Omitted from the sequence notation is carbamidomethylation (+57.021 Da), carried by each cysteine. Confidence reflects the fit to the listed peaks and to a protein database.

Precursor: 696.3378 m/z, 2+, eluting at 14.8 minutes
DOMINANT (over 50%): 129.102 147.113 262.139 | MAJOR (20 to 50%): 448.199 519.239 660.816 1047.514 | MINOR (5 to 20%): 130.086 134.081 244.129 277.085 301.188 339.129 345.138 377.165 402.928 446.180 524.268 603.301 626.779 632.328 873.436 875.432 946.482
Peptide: AN[Deamidated]GTTADKIAADN[Deamidated]K
Reliability: 99%
PTMs: deamidation on N2 and deamidation on N13
Monoisotopic mass: 1390.6576 Da
Explained intensity: 87%
Source protein: Immunoglobulin G-binding protein A (spa, P38507)
Protein positions: 429-442
Protein's organism: Staphylococcus aureus
Precursor neutral mass: 1390.661 Da
Order not fixed by the main ion series: G3-T4, D7-K8
Ions assigned:
129.10	y1-H2O
130.09	y1-NH3
147.11	y1
244.13	y2-H2O
262.14	y2
345.14	b4
377.17	y3
446.18	b5
448.20	y4
519.24	y5
524.27	y10(2+)
603.30	y12(2+)
632.33	y6
660.82	y13(2+)
873.44	b9
875.43	y8
946.48	y9
1047.51	y10

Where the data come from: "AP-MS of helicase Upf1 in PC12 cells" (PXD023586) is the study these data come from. Taxon: Rattus norvegicus. Affinity purification mass spectrometry identified proteins co-immunoprecipitating with the RNA helicase Upf1 in rat PC12 cells, to find partners with endonuclease activity involved in 3' UTR cleavage of axonal transcripts. Each run holds a Upf1 IP (heavy 18O) mixed with a control IgG IP (light 16O). Cells were naive or NGF-differentiated, with three biological IP replicates and two injections each. Sample details: strain: PC12; material: cells; treatment: none (naive); extract: immunoprecipitate, on-bead tryptic digest; mixed pair: Upf1 IP (heavy 18O) and IgG control IP (light 16O). The sample was digested using trypsin. Mass spectrometer Q Exactive, fragmentation HCD.